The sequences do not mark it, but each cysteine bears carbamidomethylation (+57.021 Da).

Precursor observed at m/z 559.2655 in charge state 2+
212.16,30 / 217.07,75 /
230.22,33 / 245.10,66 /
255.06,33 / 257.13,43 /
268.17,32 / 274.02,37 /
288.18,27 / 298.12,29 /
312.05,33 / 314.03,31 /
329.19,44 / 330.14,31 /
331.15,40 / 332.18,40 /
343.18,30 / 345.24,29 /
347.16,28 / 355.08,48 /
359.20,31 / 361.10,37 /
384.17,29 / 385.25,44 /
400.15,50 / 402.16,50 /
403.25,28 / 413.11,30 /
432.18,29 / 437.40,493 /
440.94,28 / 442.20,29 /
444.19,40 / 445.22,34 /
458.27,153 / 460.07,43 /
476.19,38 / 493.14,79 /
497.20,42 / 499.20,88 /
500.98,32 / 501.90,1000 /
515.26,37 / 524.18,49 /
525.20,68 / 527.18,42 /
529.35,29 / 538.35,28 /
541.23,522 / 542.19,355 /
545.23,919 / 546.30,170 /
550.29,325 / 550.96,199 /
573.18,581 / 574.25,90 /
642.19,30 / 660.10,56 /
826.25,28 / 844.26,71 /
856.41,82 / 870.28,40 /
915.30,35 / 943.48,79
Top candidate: DEGRDPSSVR, probability 0.99
Chemical formula: C43H72N16O19 | Precursor error: +0.4 ppm | Intensity explained: 61% | Species: Bacillus subtilis
Peaks accounted for: 361.10 [y3 +SVR], 545.23 [y5 +PS], 437.40 [y8++ +GRD], 501.90 [y9++ +E], 245.10 [b2 +DE], 458.27 [b4 +GR], 573.18 [b5 +D], 844.26 [b8 +PSS], 943.48 [b9 +V], 257.13 [y2-NH3], 343.18 [y3-H2O], 527.18 [y5-H2O], 856.41 [y8-NH3], 826.25 [b8-H2O], 217.07 [a2], 550.29 [p-H2O++], 546.30 [y5 iso1], 574.25 [b5 iso1]

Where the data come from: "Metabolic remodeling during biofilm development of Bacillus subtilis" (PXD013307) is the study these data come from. Sample species: Bacillus subtilis subsp. subtilis NCIB 3610 = ATCC 6051 = DSM 10. Experimental condition: strain: NCIB 3610; material: pellicle biofilm cells; time: 28 h. Digestion: trypsin. Fragmented by HCD. MS2 resolution: low (0.5 m/z tolerance).